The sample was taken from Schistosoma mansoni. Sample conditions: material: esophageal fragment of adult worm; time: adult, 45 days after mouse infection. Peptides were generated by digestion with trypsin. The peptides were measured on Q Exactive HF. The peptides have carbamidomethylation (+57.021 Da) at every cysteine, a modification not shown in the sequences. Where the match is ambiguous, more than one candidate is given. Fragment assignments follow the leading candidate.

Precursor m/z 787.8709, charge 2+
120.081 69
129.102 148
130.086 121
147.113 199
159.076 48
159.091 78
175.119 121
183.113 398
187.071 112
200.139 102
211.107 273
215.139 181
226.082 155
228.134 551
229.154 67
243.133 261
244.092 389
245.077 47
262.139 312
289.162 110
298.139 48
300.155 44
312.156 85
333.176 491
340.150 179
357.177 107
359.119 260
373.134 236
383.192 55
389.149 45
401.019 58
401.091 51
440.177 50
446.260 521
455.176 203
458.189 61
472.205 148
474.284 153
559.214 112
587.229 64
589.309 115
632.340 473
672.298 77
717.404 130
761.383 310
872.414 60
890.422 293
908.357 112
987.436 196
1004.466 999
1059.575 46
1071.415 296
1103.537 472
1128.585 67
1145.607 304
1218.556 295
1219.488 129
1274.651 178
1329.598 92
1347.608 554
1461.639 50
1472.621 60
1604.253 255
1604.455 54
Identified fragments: {"147.113": "y1", "262.139": "y2", "333.176": "y3", "446.260": "y4", "632.340": "y5", "761.383": "y6", "890.422": "y7", "1004.466": "y8", "1103.537": "y9", "1218.556": "y10", "1347.608": "y11", "1461.639": "y12", "228.134": "b2", "357.177": "b3", "472.205": "b4", "129.102": "y1-H2O", "130.086": "y1-NH3", "872.414": "y7-H2O", "987.436": "y8-NH3", "1329.598": "y11-H2O", "211.107": "b2-NH3", "340.150": "b3-NH3", "455.176": "b4-NH3", "200.139": "a2", "159.076": "internal-AD-CO", "187.071": "internal-AD", "226.082": "internal-NE-H2O", "244.092": "internal-NE", "245.077": "internal-ED", "300.155": "internal-LAD", "359.119": "internal-NED", "373.134": "internal-NEE", "458.189": "internal-NEDV", "559.214": "internal-NEEW", "159.091": "W immonium"}
Possible identities:
1. LNEDVNEEWLADK: 99%
Modified residues: none | Monoisotopic mass: 1573.7260 Da | Error: +0.8 ppm | Share of listed intensity explained: 70% | Cleavages seen: 12 of 12 | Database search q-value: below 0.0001 | Species: Schistosoma mansoni | Neutral mass: 1573.727 Da | Residues the ladder does not order: none